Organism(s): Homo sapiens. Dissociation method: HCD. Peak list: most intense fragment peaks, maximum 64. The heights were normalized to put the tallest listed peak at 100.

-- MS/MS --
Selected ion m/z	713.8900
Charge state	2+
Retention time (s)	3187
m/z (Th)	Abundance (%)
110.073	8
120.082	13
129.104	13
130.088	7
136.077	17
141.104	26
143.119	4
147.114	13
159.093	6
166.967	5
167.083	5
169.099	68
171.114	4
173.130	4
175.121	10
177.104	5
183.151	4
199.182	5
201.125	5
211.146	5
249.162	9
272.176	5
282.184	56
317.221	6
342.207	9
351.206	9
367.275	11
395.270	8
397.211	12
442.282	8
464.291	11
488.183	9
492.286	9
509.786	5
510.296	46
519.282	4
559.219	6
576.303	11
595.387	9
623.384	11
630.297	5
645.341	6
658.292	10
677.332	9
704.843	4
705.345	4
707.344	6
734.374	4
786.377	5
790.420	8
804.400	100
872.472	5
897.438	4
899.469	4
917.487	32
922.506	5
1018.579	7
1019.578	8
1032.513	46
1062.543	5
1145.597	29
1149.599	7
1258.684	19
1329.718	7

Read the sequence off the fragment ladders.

The precursor m/z of 713.8900 at charge 2+ translates to a neutral mass of 1425.765 Da.

Stepping through the y ions from the C-terminus, beginning from water plus a proton (19.018):
y1 147.114: +128.096 = K
y3 317.221: +170.107 = a gap consistent with A + V, or G + L/I
y5 519.282: +202.061 = a gap consistent with A + M, or D + S
y6 576.303: +57.021 = G
y7 707.344: +131.041 = M
y8 804.400: +97.056 = P
y9 917.487: +113.087 = L/I
y10 1032.513: +115.026 = D
y11 1145.597: +113.084 = L/I
y12 1258.684: +113.087 = L/I
y13 1329.718: +71.034 = A
Last y ion to whole peptide (MH+): 97.05 = P

Take a proton (1.007) as the start and read the b series from the N-terminus:
b2 169.099: +168.092 = a gap consistent with A + P
b3 282.184: +113.085 = L/I
b4 395.270: +113.086 = L/I
b5 510.296: +115.026 = D
b6 623.384: +113.088 = L/I

Putting the steps together: PALLDLPMG{202.061}{170.107}K. This is not a full sequence. I and L are not distinguished.

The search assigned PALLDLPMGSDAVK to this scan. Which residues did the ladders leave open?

202.061 = SD (calculated 202.059)
170.107 = AV (calculated 170.106)
Whole peptide: calculated 1425.754 Da, measured 1425.765.

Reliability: 0.99
Annotation: y1-H2O 129.104 | y1-NH3 130.088 | a2 141.104 | internal AV-CO 143.119 | y1 147.114 | b2 169.099 | internal AV 171.114 | internal LP-CO 183.151 | internal LP 211.146 | b3 282.184 | y3 317.221 | internal LLD 342.207 | a4 367.275 | b4 395.270 | internal PMGSD 488.183 | b5-H2O 492.286 | b5 510.296 | y5 519.282 | y6 576.303 | a6 595.387 | b6 623.384 | y7 707.344 | y8 804.400 | y9-H2O 899.469 | y9 917.487 | y10 1032.513 | y11 1145.597 | y12 1258.684 | y13 1329.718